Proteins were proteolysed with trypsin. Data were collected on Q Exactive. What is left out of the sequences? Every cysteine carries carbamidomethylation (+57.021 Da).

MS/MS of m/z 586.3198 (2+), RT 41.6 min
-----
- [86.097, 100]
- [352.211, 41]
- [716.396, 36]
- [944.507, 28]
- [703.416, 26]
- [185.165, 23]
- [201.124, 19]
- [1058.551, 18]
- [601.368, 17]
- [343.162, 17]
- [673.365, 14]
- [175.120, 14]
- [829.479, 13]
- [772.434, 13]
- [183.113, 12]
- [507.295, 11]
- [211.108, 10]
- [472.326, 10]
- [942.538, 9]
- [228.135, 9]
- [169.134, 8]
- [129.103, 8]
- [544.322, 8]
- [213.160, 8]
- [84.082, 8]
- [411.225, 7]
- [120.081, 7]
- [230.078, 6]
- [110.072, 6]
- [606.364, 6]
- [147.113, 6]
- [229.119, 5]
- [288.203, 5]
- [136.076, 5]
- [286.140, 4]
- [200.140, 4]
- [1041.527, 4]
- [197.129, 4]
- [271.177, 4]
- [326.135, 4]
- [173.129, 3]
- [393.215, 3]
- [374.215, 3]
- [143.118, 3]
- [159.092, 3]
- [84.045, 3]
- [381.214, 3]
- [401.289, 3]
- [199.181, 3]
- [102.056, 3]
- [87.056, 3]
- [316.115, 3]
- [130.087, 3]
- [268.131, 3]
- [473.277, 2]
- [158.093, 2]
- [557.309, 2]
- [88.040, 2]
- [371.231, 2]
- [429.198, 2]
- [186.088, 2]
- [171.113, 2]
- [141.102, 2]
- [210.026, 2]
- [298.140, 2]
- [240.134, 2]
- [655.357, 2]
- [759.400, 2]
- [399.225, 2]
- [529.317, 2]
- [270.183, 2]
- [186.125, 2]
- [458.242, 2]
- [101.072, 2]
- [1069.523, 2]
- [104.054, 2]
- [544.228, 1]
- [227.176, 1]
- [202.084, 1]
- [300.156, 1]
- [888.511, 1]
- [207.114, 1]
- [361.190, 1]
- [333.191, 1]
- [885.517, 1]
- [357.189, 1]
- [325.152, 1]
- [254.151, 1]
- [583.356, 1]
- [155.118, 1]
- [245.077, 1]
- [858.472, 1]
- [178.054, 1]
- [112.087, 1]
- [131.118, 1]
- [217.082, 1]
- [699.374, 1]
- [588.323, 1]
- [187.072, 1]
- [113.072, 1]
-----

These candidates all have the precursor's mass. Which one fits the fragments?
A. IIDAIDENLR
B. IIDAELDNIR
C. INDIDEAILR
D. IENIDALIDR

Answer: C
Matched b and y ions per candidate: 5 for A, 6 for B, 11 for C and 2 for D.

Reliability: very strong, 99%
Explained peaks: 86.097 = Imm-L/I | 716.396 = y6 | 944.507 = y8 | 201.124 = int DI-CO | 1058.551 = y9 | 601.368 = y5 | 343.162 = b3 | 175.120 = y1 | 829.479 = y7 | 211.108 = b2-NH3 | 472.326 = y4 | 228.135 = b2 | 230.078 = int ND | 229.119 = int DI | 288.203 = y2 | 200.140 = a2 | 1041.527 = y9-NH3 | 271.177 = y2-NH3 | 326.135 = b3-NH3 | 84.045 = Imm-E-H2O | 401.289 = y3 | 199.181 = int IL-CO | 102.056 = Imm-E | 87.056 = Imm-N | 316.115 = int DEA | 158.093 = y1-NH3 | 88.040 = Imm-D | 429.198 = int IDEA | 227.176 = int IL | 202.084 = int ND-CO | 325.152 = b3-H2O | 583.356 = y5-H2O | 245.077 = int DE | 112.087 = Imm-R-NH3 | 217.082 = int DE-CO | 699.374 = y6-NH3